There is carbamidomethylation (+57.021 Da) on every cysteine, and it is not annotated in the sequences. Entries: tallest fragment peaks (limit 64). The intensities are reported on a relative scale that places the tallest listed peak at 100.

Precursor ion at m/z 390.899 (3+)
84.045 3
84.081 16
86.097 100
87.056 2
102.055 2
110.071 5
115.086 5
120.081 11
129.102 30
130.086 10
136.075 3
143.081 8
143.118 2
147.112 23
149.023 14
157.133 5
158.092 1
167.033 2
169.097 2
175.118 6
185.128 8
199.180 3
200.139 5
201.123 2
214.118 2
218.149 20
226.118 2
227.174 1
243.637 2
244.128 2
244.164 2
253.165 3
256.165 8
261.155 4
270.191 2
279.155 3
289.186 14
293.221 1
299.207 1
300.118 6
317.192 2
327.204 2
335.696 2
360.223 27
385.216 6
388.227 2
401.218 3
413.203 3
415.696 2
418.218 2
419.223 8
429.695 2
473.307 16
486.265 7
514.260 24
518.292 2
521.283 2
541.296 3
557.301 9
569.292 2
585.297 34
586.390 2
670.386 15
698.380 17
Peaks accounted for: y1 +K (147.112) | y2 +A (218.149) | y3 +A (289.186) | y4 +A (360.223) | y5 +L (473.307) | y6 +L (586.390) | b2 +IR (270.191) | b3 +D (385.216) | b4 +E (514.260) | b5 +A (585.297) | b6 +L (698.380) | y1-H2O (129.102) | y1-NH3 (130.086) | y2-H2O (200.139) | y2-NH3 (201.123) | b2-NH3 (253.165) | a4 (486.265) | a5 (557.301) | a6 (670.386) | AA-CO internal (115.086) | AA internal (143.081) | AL-CO internal (157.133) | AL internal (185.128) | LL-CO internal (199.180) | AAA internal (214.118) | LL internal (227.174) | LAA internal (256.165) | LAAA internal (327.204) | imm E-H2O (84.045) | imm K-NH3 (84.081) | imm L/I (86.097) | imm E (102.055)
Hits:
  IRDEALLAAAK	very strong, 99%
Modified residues: none; Elemental formula: C51H91N15O16; Calculated mass: 1169.6768 Da; Matched intensity: 81%; Bonds covered: 9 of 10; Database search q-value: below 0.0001; Species: Phaeodactylum tricornutum; Residues the ladder does not order: I1-R2

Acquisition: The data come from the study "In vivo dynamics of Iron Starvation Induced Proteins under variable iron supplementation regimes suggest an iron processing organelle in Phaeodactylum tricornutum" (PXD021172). The biological source of the sample is Phaeodactylum tricornutum. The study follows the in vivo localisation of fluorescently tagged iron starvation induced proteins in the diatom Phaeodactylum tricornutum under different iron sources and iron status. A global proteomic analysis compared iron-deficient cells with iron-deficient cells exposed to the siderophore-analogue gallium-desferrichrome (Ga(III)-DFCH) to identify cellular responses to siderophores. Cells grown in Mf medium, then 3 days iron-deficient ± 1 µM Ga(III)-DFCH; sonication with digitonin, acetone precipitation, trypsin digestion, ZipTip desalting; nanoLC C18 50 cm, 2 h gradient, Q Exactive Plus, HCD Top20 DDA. Conditions of this sample: material: cells. Protein cleavage by trypsin. MS/MS acquired on Q Exactive Plus.